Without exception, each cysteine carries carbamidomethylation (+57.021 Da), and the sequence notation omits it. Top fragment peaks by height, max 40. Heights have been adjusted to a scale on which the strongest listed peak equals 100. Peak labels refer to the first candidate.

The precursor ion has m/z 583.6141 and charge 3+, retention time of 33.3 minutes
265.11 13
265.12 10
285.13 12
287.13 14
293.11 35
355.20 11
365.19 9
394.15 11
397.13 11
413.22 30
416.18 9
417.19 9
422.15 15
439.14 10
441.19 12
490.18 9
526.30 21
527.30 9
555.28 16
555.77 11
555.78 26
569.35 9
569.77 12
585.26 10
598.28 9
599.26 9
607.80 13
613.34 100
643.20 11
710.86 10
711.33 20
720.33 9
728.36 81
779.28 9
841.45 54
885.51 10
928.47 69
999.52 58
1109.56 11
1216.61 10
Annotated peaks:
- y3+, 413.22
- y4+, 526.30
- y5+, 613.34
- y6+, 728.36
- y7+, 841.45
- y8+, 928.47
- y9+, 999.52
- y11++, 607.80
- b2+, 293.11
- b3+, 422.15
- y6-NH3+, 711.33
- y10-H2O+, 1109.56
- y10-H2O++, 555.28
- y10-NH3++, 555.78
- a2+, 265.12
- a3+, 394.15
- int(DSIT), 417.19
Interpretation: YEELSQASLDSITHR (firm)
Formula: C74H117N21O28
Theoretical neutral mass: 1747.8377 Da
Cleavages seen: 10 of 14
Observed mass: 1747.820 Da

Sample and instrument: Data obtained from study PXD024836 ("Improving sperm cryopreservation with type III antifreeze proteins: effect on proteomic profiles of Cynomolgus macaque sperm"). Experimental condition: organism: Macaca fascicularis; material: sperm. The protease used was trypsin. MS used: timsTOF Pro.